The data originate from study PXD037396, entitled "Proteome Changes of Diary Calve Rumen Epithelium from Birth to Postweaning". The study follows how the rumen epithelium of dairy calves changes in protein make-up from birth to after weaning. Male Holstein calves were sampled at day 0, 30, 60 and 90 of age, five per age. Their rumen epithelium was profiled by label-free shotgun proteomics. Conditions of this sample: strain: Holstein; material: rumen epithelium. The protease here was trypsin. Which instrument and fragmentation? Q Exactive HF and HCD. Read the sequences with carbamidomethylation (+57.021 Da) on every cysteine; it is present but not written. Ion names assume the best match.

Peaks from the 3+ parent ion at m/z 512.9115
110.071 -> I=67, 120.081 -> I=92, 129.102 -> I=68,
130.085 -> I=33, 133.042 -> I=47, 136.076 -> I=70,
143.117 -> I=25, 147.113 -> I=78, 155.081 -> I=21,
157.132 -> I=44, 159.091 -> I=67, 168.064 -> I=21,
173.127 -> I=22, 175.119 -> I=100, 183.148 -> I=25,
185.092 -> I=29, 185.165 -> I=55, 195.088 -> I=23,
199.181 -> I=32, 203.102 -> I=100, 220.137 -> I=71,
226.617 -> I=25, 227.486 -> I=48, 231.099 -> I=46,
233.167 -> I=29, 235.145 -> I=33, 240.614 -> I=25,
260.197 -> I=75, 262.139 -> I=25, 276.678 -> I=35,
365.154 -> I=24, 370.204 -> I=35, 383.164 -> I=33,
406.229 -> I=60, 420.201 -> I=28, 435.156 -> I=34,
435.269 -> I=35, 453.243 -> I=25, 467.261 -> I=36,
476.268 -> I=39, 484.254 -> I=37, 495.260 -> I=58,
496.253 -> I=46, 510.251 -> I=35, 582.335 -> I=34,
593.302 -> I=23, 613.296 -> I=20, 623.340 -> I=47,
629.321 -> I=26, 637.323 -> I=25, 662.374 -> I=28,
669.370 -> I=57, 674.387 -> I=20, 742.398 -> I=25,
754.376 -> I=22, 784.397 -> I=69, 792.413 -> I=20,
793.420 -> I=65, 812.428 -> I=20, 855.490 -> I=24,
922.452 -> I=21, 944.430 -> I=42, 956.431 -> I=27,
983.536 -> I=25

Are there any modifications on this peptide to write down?
None to report.

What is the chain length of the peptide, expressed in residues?
13 residues in total.

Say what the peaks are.
- y1+, 175.119
- y3+, 435.269
- y4+, 582.335
- y5+, 669.370
- y6+, 784.397
- y7+, 944.430
- b2+, 195.088
- b4+, 383.164
- b5++, 240.614
- b6+, 593.302
- b4-H2O+, 365.154
- SFIF internal, 495.260
- imm(H), 110.071
- imm(F), 120.081
- imm(C(cam)), 133.042

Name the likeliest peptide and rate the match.
GHSTPLCDSFIFR 99%

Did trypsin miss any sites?
Count: 0.

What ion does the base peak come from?
m/z: 175.119 | Ion: y1+ | Description: the last residue (R), charge 1+

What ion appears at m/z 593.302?
Peak at m/z 593.302, assigned b6+: the first 6 residues (GHSTPL), charge 1+.